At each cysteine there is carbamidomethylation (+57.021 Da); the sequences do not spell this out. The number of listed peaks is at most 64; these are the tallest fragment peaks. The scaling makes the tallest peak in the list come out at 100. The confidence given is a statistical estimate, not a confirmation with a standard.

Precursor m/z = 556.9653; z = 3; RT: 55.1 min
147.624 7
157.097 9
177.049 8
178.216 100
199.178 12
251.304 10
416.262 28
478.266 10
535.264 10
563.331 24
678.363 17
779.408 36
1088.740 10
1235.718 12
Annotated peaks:
- 416.262: y4
- 563.331: y5 +F
- 678.363: y6 +D
- 779.408: y7 +T
- 535.264: b5
- 157.097: a2
Peptide: SPNHVK(gg)ITDFGLAR, 0.90
Mods: a diglycine remnant of ubiquitin on K6; Formula: C73H117N23O22; Calculated monoisotopic mass: 1667.8744 Da; Bonds covered: 5 of 13; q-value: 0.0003; Measured neutral mass: 1667.874 Da

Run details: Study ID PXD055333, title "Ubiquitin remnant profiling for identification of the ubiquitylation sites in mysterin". Derived from Homo sapiens. Digested with trypsin. The spectra come from Orbitrap Fusion Lumos, and fragmentation was by HCD.